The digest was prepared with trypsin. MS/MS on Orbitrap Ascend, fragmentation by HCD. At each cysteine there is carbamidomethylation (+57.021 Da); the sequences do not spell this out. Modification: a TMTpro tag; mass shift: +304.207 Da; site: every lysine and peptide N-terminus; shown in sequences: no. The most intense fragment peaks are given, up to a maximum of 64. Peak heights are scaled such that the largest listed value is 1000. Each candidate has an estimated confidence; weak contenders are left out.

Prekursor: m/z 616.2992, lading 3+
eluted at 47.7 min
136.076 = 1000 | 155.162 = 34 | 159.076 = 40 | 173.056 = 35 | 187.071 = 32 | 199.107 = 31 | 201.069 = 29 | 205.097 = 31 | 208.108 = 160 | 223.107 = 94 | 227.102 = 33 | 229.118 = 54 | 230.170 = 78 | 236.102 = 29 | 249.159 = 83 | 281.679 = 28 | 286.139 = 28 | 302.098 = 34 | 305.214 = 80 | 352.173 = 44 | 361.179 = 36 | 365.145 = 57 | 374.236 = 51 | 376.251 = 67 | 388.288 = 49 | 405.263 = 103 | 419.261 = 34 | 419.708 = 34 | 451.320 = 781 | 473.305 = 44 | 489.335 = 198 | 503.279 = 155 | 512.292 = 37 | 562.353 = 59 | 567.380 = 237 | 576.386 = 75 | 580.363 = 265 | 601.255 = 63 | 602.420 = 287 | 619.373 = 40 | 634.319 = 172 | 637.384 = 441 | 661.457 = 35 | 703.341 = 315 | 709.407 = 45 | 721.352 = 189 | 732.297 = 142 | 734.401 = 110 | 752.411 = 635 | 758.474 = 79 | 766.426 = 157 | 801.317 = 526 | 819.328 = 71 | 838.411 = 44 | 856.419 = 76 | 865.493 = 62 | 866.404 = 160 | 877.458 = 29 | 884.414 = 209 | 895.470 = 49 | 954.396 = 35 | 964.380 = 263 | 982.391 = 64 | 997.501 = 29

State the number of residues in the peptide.
Length: 10 residues.

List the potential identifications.
S[Phospho]EMSYIDGEK
Est. probability: 99%
Alternatives: -

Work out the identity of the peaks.
136.076 (imm. Y) | 159.076 (GE-CO internal) | 173.056 (DG internal) | 187.071 (GE internal) | 229.118 (ID internal) | 281.679 (y2-H2O++) | 286.139 (IDG internal) | 302.098 (DGE internal) | 305.214 (whole tag) | 451.320 (y1+) | 503.279 (b2-H3PO4+) | 562.353 (y2-H2O+) | 580.363 (y2+) | 601.255 (b2+) | 619.373 (y3-H2O+) | 634.319 (b3-H3PO4+) | 637.384 (y3+) | 721.352 (b4-H3PO4+) | 732.297 (b3+) | 734.401 (y4-H2O+) | 752.411 (y4+) | 801.317 (b4-H2O+) | 819.328 (b4+) | 865.493 (y5+) | 884.414 (b5-H3PO4+) | 954.396 (a5+) | 964.380 (b5-H2O+) | 982.391 (b5+) | 997.501 (b6-H3PO4+)